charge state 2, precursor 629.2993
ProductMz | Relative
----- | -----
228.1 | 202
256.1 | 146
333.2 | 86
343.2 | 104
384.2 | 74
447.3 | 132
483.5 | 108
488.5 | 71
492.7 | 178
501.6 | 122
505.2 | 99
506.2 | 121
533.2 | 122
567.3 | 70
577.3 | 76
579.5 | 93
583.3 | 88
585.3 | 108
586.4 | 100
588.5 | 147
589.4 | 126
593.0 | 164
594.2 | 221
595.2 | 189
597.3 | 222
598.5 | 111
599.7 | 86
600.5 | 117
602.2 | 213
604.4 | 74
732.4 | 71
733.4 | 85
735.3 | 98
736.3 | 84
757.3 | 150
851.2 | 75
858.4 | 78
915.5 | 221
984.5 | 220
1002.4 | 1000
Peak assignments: 333.2 = y3 +TGR | 447.3 = y4 +N | 757.3 = y6 +M(ox)Y | 858.4 = y7 +T | 915.5 = y8 +G | 1002.4 = y9 +S | 256.1 = b2 +K(fo)V | 343.2 = b3 +S | 984.5 = y9-H2O | 228.1 = a2
Call: K(fo)VSGTM(ox)YNTGR (prob. 65%); or (fo)-KVSGTM(ox)YNTGR (prob. 25%)
Localization is not certain.

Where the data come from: Species listed for the study: Mus musculus and Rattus norvegicus. The sample: material: brain membrane fraction; treatment: affinity purification with anti-NRX1-3; method: Orbitrap Elite, CID top10. The protease used was trypsin. For these spectra the fragmentation method was CID. Fragment tolerance: 0.5 m/z.